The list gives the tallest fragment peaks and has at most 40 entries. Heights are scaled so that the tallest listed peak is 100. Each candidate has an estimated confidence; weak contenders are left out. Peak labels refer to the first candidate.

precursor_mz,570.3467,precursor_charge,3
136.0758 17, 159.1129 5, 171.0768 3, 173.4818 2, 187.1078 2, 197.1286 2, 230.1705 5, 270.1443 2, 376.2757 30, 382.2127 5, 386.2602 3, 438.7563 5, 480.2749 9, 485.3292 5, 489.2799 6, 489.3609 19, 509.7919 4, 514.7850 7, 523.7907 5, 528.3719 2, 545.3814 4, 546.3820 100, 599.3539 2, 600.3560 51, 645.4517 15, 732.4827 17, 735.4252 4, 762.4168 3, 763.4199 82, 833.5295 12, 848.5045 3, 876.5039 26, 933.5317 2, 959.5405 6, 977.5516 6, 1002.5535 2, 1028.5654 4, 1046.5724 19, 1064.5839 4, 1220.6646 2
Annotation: {"376.2757": "y1", "489.3609": "y2", "546.3820": "y3", "645.4517": "y4", "732.4827": "y5", "833.5295": "y6", "386.2602": "b2", "485.3292": "b3", "600.3560": "b4", "763.4199": "b5", "876.5039": "b6", "977.5516": "b7", "1064.5839": "b8", "1220.6646": "b10", "528.3719": "y3-18", "959.5405": "b7-18", "1046.5724": "b8-18", "735.4252": "a5", "848.5045": "a6", "159.1129": "int(SV-28)", "187.1078": "int(SV)", "136.0758": "immonium Y", "230.1705": "intact tag"}
Possible peptides: {"[TMT6plex]-GVVDYLTSVGLK[TMT6plex]": "firm"}
Monoisotopic mass: 1708.0177 Da
Error: +0.4 ppm
Bonds covered: 10 of 11
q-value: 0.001
Protein: Uncharacterized protein (CHLRE_16g651550v5, A8J9F6)
Position in protein: 114-125
Species: Chlamydomonas reinhardtii
Order taken from the database: G1-V2

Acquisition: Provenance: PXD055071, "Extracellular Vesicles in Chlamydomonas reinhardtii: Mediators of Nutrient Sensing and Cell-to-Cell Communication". Organism(s): Chlamydomonas reinhardtii. Recorded for this sample: material: extracellular vesicles from culture medium. Digestion protease: trypsin. These are HCD spectra acquired on Orbitrap Fusion.